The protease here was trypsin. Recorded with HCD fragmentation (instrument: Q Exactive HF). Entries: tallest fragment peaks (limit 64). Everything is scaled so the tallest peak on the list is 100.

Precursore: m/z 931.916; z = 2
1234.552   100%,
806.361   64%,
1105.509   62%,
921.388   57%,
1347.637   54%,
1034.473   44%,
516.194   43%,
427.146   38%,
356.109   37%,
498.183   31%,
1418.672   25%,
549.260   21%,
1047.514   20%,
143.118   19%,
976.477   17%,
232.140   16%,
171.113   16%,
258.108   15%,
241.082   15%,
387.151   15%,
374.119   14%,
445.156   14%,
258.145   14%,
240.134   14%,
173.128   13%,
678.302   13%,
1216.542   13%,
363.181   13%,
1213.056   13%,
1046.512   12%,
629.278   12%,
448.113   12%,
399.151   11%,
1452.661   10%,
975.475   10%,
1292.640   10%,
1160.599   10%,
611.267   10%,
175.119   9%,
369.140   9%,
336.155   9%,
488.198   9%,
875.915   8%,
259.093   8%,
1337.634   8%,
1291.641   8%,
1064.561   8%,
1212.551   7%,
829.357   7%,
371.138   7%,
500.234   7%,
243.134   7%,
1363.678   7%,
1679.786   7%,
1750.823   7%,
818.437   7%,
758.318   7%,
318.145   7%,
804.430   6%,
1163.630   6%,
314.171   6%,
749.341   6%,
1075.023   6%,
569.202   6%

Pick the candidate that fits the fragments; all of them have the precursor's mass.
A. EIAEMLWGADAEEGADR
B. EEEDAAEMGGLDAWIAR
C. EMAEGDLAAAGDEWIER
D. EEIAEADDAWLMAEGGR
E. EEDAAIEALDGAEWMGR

Option E.

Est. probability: 0.99
Peak labels: 175.119 = y1, 232.140 = y2, 241.082 = b2-18, 243.134 = int. IE, 258.108 = int. DAA, 259.093 = b2, 314.171 = int. AIE, 356.109 = b3-18, 363.181 = y3, 374.119 = b3, 387.151 = int. EDAA, 427.146 = b4-18, 445.156 = b4, 488.198 = a5, 498.183 = b5-18, 516.194 = b5, 549.260 = y4, 611.267 = b6-18, 629.278 = b6, 678.302 = y5, 749.341 = y6, 758.318 = b7, 806.361 = y7, 829.357 = b8, 921.388 = y8, 1034.473 = y9, 1105.509 = y10, 1216.542 = y11-18, 1234.552 = y11, 1347.637 = y12, 1418.672 = y13